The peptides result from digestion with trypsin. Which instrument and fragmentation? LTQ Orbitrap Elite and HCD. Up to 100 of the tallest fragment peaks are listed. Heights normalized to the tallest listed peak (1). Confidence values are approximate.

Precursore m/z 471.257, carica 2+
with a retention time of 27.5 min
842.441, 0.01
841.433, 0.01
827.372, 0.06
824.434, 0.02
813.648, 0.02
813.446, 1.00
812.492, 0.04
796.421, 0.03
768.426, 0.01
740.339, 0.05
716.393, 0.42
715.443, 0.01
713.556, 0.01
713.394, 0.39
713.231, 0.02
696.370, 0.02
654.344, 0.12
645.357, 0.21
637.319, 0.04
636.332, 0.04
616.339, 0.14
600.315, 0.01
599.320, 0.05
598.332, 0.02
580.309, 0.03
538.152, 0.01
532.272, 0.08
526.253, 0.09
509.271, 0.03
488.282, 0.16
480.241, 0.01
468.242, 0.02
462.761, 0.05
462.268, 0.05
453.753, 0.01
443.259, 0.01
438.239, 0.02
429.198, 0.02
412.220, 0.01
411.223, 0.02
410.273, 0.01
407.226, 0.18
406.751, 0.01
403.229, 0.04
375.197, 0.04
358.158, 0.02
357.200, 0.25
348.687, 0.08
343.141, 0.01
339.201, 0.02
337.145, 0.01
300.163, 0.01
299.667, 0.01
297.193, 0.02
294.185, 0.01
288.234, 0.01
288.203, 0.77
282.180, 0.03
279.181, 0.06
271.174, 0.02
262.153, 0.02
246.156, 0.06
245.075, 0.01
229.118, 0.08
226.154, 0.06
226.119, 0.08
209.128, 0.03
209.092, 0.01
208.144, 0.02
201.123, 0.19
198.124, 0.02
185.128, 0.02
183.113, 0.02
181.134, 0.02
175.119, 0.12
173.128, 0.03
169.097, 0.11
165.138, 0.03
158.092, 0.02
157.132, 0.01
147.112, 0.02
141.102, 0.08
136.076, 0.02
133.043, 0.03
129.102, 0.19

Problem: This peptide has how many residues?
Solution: Residues: 8.

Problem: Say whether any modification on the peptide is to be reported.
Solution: The answer is no.

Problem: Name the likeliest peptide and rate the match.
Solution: VEPQLEAR [99%]

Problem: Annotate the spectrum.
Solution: 175.119 -> y1, 246.156 -> y2, 375.197 -> y3, 488.282 -> y4, 616.339 -> y5, 713.394 -> y6, 357.200 -> y6^2, 842.441 -> y7, 229.118 -> b2, 158.092 -> y1-NH3, 598.332 -> y5-H2O, 599.320 -> y5-NH3, 299.667 -> y5-H2O^2, 300.163 -> y5-NH3^2, 348.687 -> y6-NH3^2, 201.123 -> a2, 339.201 -> PQL internal, 468.242 -> EPQL internal

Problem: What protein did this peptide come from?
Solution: Filamin-A (FLNA, P21333), residues 430 to 437.

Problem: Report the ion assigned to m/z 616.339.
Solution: You are looking at y5 at m/z 616.339, which corresponds to the last 5 residues (QLEAR), charge 1+.